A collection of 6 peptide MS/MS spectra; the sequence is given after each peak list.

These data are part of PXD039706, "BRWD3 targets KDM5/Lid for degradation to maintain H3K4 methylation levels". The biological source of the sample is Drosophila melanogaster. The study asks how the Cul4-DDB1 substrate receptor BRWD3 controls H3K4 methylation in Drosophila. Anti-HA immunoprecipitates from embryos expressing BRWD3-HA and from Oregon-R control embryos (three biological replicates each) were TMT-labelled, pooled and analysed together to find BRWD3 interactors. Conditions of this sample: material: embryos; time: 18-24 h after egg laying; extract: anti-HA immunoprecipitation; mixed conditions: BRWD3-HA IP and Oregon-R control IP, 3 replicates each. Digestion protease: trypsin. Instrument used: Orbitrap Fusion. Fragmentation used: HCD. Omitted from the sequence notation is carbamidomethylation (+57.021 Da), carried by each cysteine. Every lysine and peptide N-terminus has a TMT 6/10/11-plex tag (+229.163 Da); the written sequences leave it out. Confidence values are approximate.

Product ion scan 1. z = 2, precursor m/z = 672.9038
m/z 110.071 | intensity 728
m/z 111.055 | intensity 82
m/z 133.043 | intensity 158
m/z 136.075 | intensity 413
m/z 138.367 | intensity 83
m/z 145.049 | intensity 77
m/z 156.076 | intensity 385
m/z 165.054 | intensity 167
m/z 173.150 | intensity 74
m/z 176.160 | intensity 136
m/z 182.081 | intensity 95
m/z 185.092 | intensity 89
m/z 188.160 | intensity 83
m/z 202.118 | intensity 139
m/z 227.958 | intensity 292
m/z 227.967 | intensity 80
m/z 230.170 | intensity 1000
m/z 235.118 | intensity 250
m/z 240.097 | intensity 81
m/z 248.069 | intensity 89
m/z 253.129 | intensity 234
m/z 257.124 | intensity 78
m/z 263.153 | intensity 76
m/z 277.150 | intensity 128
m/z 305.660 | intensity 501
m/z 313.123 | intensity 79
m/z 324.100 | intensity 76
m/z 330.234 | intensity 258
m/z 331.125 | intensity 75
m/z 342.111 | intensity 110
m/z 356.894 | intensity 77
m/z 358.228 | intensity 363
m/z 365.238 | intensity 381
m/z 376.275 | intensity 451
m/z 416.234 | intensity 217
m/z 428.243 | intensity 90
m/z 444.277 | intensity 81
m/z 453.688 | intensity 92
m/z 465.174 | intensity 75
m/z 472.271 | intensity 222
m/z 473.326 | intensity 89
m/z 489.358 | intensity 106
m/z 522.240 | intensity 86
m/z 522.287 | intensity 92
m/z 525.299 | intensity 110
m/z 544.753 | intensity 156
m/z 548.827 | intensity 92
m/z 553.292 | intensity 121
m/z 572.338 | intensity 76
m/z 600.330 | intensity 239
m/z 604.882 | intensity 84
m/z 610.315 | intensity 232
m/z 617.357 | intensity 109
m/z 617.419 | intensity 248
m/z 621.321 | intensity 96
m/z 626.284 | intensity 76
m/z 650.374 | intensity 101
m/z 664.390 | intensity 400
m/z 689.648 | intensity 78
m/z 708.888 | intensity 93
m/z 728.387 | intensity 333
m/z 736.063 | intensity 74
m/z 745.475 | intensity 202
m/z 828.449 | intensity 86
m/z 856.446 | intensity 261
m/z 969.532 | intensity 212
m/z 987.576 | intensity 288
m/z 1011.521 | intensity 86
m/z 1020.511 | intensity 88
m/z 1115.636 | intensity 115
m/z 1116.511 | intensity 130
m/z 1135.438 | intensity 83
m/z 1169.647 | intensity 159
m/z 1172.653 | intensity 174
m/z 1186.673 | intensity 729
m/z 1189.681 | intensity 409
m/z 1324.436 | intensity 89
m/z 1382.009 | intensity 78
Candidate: QNQQQLK
Confidence in the match: very likely, 90%
Other contenders: QNQQQIK [long shot, 10%]
These differ only by I and L, which have the same mass.
PTMs: only the fixed ones | Backbone bonds with an ion: 6 of 6
Peak annotations, taking the likeliest candidate: 230.170 [whole tag]; 376.275 [y1]; 664.390 [precursor-17(2+)]; 358.228 [b1]; 728.387 [b4]; 987.576 [y6]; 856.446 [b5]; 330.234 [a1]; 617.419 [y3]; 600.330 [b3]; 472.271 [b2]; 969.532 [b6]; 745.475 [y4]; 489.358 [y2]; 828.449 [a5]; 444.277 [a2]; 572.338 [a3]

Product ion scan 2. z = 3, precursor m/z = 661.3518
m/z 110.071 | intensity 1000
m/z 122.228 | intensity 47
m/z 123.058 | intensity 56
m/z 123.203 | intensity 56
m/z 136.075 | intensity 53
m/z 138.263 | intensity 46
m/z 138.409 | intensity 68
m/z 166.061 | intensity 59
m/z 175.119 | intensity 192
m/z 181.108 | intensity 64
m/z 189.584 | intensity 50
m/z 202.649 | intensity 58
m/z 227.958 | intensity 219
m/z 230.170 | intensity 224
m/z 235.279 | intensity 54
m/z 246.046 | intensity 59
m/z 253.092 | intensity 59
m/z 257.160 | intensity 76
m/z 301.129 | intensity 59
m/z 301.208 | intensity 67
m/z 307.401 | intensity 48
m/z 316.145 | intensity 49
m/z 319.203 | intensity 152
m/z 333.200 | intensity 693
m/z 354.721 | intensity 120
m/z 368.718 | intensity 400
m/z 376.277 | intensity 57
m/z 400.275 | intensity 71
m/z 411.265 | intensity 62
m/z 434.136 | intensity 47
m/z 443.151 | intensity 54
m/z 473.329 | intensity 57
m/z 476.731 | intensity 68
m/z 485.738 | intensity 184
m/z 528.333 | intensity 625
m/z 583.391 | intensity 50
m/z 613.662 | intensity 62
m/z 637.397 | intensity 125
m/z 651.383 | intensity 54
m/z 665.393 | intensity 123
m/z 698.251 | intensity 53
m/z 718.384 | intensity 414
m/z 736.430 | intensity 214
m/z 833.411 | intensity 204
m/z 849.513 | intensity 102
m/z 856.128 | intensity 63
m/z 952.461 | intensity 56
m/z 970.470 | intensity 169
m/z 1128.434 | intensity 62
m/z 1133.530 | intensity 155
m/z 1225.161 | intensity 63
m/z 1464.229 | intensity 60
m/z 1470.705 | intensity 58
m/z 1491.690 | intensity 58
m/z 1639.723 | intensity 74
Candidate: AVQHAIYHDGSSGGVVR
Confidence in the match: near certain, 99%
PTMs: only the fixed ones | Backbone bonds with an ion: 10 of 16
Peak annotations: 110.071 [imm(H)]; 333.200 [b4(2+)]; 528.333 [b3]; 718.384 [y8]; 368.718 [b5(2+)]; 230.170 [whole tag]; 736.430 [b5]; 833.411 [y9]; 175.119 [y1]; 485.738 [y10(2+)]; 970.470 [y10]; 1133.530 [y11]; 637.397 [a4]; 665.393 [b4]; 849.513 [b6]; 257.160 [y2-17]; 400.275 [b2]; 476.731 [y10-18(2+)]; 301.208 [b1]; 253.092 [HD internal]; 301.129 [YH internal]; 952.461 [y10-18]; 136.075 [imm(Y)]

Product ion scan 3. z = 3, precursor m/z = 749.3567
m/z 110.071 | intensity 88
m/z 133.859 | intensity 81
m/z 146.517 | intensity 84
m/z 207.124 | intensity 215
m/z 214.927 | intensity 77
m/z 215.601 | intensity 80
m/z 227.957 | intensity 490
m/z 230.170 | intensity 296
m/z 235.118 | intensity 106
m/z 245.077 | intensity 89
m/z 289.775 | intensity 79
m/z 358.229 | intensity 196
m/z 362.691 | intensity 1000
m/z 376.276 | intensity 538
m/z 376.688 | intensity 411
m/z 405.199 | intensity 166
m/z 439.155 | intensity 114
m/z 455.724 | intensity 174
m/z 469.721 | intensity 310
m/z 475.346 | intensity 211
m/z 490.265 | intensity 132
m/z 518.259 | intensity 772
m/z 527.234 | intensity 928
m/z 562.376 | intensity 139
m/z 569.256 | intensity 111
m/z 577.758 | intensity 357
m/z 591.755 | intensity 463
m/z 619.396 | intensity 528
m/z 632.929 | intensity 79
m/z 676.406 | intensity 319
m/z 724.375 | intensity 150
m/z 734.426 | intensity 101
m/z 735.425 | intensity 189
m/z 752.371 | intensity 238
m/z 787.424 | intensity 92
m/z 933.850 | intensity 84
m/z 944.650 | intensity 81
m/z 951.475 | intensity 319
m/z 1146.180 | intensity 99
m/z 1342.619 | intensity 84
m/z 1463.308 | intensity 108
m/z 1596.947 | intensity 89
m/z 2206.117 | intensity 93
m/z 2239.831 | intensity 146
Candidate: QCPHGEDELGCDGSVK
Confidence in the match: near certain, 99%
PTMs: only the fixed ones | Backbone bonds with an ion: 13 of 15
Peak annotations: 527.234 [b7(2+)]; 518.259 [b2]; 376.276 [y1]; 619.396 [y4]; 591.755 [b8(2+)]; 376.688 [b4(2+)]; 951.475 [y7]; 469.721 [b6(2+)]; 230.170 [whole tag]; 752.371 [b4]; 207.124 [PH-28 internal]; 475.346 [y2]; 358.229 [b1]; 405.199 [b5(2+)]; 724.375 [a4]; 562.376 [y3]; 490.265 [a2]; 439.155 [HGED internal]; 235.118 [PH internal]; 734.426 [y5]; 245.077 [ED internal]; 110.071 [imm(H)]

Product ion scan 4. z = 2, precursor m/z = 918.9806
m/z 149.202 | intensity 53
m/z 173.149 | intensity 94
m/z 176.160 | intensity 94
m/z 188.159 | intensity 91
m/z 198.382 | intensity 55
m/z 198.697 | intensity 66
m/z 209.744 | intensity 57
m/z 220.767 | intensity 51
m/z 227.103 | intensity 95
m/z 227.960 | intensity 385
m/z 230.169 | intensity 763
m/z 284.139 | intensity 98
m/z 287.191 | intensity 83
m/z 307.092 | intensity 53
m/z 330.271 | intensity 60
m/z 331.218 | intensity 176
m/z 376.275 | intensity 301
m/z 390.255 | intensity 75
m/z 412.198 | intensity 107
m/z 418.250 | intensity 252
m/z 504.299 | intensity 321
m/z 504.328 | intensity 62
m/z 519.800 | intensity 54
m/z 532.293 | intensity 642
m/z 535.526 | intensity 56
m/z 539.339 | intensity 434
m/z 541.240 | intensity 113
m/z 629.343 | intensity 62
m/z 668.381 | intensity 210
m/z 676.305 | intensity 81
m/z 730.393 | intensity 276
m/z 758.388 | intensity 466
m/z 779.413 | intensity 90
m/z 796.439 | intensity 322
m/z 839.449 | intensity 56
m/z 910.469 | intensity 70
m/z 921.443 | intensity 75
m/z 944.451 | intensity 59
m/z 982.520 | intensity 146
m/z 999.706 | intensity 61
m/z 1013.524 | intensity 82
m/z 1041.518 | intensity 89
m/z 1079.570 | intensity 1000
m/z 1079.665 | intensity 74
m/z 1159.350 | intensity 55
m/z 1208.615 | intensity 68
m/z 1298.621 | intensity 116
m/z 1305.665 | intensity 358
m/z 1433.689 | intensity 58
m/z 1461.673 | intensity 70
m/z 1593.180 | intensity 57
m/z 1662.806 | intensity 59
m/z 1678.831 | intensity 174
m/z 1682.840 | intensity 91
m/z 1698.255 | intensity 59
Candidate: TSNPEPWQEYK
Confidence in the match: near certain, 99%
PTMs: only the fixed ones | Backbone bonds with an ion: 10 of 10
Peak annotations: 1079.570 [y6]; 230.169 [whole tag]; 532.293 [b3]; 758.388 [b5]; 539.339 [y2]; 1305.665 [y8]; 796.439 [y4]; 504.299 [a3]; 376.275 [y1]; 730.393 [a5]; 418.250 [b2]; 668.381 [y3]; 331.218 [b1]; 982.520 [y5]; 1298.621 [b9]; 541.240 [EPWQ internal]; 412.198 [PWQ internal]; 284.139 [PW internal]; 227.103 [PE internal]; 779.413 [y4-17]; 1041.518 [b7]; 1013.524 [a7]; 390.255 [a2]; 910.469 [precursor-17(2+)]; 1461.673 [b10]; 1208.615 [y7]; 629.343 [b4]; 1433.689 [a10]

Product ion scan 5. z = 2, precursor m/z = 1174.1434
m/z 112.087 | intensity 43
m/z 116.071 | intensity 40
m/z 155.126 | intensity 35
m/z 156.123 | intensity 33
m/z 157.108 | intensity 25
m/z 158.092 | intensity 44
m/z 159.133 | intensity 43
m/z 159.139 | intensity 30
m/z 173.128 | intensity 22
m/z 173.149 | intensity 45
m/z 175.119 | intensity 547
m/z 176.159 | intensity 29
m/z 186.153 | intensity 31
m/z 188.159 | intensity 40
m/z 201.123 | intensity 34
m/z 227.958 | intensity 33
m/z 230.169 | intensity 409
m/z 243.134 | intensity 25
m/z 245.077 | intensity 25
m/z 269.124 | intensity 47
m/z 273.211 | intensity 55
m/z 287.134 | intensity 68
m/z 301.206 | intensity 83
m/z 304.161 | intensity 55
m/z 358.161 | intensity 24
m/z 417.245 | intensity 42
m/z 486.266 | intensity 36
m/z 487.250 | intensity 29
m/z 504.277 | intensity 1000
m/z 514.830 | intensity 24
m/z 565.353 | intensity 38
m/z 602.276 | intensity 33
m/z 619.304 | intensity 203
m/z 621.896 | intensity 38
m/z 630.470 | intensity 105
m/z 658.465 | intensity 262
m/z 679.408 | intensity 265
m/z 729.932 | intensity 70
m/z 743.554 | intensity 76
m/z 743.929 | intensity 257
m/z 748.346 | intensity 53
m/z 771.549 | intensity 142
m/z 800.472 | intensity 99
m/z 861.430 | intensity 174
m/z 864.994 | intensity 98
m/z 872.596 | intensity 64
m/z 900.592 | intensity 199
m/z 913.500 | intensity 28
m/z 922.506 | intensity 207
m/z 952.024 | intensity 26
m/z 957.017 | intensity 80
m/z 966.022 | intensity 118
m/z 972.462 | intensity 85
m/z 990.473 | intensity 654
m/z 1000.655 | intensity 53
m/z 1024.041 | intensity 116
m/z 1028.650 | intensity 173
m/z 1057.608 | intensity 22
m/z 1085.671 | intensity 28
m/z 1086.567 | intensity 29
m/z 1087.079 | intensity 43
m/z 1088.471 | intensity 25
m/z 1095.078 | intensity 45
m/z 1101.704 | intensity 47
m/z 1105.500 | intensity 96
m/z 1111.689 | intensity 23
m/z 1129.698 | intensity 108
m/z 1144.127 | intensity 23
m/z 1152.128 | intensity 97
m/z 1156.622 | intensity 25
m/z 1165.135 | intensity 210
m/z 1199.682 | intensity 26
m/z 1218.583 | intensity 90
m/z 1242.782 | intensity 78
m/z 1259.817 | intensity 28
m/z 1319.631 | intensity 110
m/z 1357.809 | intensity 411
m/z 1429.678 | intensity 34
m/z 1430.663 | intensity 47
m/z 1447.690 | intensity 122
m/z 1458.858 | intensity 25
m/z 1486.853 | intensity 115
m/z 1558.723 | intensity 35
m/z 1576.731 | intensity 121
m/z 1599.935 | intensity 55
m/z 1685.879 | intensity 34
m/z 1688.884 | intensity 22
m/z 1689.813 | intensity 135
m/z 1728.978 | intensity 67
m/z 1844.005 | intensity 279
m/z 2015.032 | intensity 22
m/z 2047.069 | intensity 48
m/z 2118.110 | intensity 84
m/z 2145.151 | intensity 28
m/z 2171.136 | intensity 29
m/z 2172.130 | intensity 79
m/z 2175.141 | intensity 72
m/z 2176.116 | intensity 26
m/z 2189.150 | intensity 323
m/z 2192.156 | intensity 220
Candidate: AKLEQTLDELEDSLER
Confidence in the match: near certain, 99%
PTMs: only the fixed ones | Backbone bonds with an ion: 15 of 15
Peak annotations: 504.277 [y4]; 990.473 [y8]; 175.119 [y1]; 1357.809 [b8]; 230.169 [whole tag]; 1844.005 [b12]; 679.408 [b8(2+)]; 658.465 [b2]; 743.929 [b9(2+)]; 1165.135 [precursor-18(2+)]; 922.506 [b12(2+)]; 619.304 [y5]; 900.592 [b4]; 861.430 [y7]; 1028.650 [b5]; 771.549 [b3]; 1689.813 [y14]; 1447.690 [y12]; 1576.731 [y13]; 966.022 [b13(2+)]; 1024.041 [y15(2+)]; 1486.853 [b9]; 1319.631 [y11]; 1129.698 [b6]; 630.470 [a2]; 800.472 [b10(2+)]; 864.994 [b11(2+)]; 1105.500 [y9]; 1218.583 [y10]; 972.462 [y8-18]; 301.206 [b1]; 957.017 [b13-18(2+)]; 1242.782 [b7]; 743.554 [a3]; 287.134 [y2-17]; 1728.978 [b11]; 872.596 [a4]; 304.161 [y2]; 1599.935 [b10]; 273.211 [a1]; 748.346 [y6]; 1000.655 [a5]; 2047.069 [y15]; 1430.663 [y12-17]; 1101.704 [a6]; 158.092 [y1-17]; 1087.079 [b15(2+)]; 112.087 [imm(R-17)]; 417.245 [y3]; 486.266 [y4-18]; 1558.723 [y13-18]; 1429.678 [y12-18]; 201.123 [SL internal]; 602.276 [y5-17]; 487.250 [y4-17]; 913.500 [b12-18(2+)]; 1088.471 [y9-17]; 1458.858 [a9]; 243.134 [LE internal]; 245.077 [DE internal]; 157.108 [y1-18]; 358.161 [LDE internal]; 1111.689 [b6-18]; 173.128 [SL-28 internal]

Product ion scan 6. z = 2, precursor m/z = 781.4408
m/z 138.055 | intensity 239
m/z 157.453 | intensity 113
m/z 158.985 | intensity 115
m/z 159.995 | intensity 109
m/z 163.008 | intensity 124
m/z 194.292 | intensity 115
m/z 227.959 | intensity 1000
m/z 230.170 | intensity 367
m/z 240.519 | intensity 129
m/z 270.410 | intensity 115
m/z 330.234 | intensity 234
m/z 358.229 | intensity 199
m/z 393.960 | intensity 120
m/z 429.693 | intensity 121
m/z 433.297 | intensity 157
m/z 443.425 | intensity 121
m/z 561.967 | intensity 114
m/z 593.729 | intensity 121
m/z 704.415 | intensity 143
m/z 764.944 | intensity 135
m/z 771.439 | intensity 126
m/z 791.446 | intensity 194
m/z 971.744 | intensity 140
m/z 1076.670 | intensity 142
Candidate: QINWSSPSGK
Confidence in the match: very likely, 90%
PTMs: only the fixed ones | Backbone bonds with an ion: 4 of 9
Peak annotations: 230.170 [whole tag]; 330.234 [a1]; 358.229 [b1]; 791.446 [y6]; 433.297 [y2]; 704.415 [y5]; 771.439 [b4]